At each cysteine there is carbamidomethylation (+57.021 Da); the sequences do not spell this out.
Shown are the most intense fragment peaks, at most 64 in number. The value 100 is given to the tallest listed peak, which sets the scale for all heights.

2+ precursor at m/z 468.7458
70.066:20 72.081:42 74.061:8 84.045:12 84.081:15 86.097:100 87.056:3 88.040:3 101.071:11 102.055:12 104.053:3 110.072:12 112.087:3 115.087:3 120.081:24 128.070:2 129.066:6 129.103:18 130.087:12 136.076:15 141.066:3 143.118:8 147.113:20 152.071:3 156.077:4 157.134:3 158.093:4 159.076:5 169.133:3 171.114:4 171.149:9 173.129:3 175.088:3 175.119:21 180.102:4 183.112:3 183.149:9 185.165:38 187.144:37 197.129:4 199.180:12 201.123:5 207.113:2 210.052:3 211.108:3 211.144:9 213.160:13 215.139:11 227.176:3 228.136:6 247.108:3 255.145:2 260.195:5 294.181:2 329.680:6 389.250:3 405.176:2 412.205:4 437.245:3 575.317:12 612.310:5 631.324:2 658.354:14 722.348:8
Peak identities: 74.061 a1+, 84.045 imm. E-H2O, 86.097 imm. L/I, 102.055 imm. E, 104.053 imm. M, 112.087 imm. R-NH3, 158.093 y1-NH3+, 175.119 y1+, 187.144 a2+, 197.129 b2-H2O+, 215.139 b2+, 389.250 y3+, 575.317 y5+, 658.354 y6-CH4SO+, 722.348 y6+
Best hit: TLM[+15.9949]GELTR
Estimated confidence: very likely, 95%
Mods: oxidation on M3 | Chemical formula: C38H69N11O14S | Calculated mass: 935.4746 Da | Matched intensity: 39% | Bond coverage: 4 of 7 | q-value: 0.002 | Protein's organism: Caenorhabditis elegans | Measured neutral mass: 935.477 Da | Order not shown by the fragments: T1-L2, G4-E5, L6-T7

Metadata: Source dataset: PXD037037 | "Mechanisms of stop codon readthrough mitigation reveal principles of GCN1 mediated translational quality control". The study covers Caenorhabditis elegans and Homo sapiens. The proteins had been digested by trypsin. MS instrument: Q Exactive HF | fragmentation: HCD.